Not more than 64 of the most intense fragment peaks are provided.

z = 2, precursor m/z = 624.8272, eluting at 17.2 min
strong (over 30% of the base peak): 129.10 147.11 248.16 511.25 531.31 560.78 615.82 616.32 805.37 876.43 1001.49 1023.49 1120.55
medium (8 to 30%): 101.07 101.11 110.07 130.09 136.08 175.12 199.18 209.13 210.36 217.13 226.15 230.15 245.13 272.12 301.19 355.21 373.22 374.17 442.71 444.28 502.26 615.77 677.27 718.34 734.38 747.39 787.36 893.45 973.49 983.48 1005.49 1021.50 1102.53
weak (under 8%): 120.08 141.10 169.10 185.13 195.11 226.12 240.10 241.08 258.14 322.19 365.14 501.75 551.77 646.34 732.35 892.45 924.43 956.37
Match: KPFETDSPVTK
Certainty: very high
Monoisotopic mass: 1247.6398 Da
Precursor error: +0.1 ppm
Share of listed intensity explained: 78%
Bonds covered: 9 of 10
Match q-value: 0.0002
Protein match: Probable S-adenosylmethionine-dependent methyltransferase At5g38780 isoform X1 (LOC116292085, A0A6P8HRC1)
Precursor neutral mass: 1247.640 Da
Order not fixed by the main ion series: P8-V9
Ions assigned: 101.11: a1 | 120.08: immonium F | 129.10: y1-H2O | 130.09: y1-NH3 | 147.11: y1 | 209.13: b2-NH3 | 217.13: internal PF-CO | 226.15: b2 | 230.15: y2-H2O | 245.13: internal PF | 248.16: y2 | 355.21: b3-H2O | 373.22: b3 | 374.17: internal PFE | 442.71: b8-H2O++ | 444.28: y4 | 502.26: b4 | 531.31: y5 | 551.77: b10++ | 560.78: y10++ | 615.82: precursor-H2O++ | 616.32: precursor-NH3++ | 646.34: y6 | 677.27: internal PFETDS | 718.34: b6 | 747.39: y7 | 787.36: b7-H2O | 805.37: b7 | 876.43: y8 | 973.49: a9 | 983.48: b9-H2O | 1001.49: b9 | 1005.49: y9-H2O | 1023.49: y9 | 1102.53: b10 | 1120.55: y10

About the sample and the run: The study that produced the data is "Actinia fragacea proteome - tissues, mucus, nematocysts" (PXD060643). The sample was prepared from Actinia fragacea. Experimental condition: extract: SDT buffer protein extract, trypsin digest. Proteins were digested with trypsin. The instrument used was Q Exactive HF.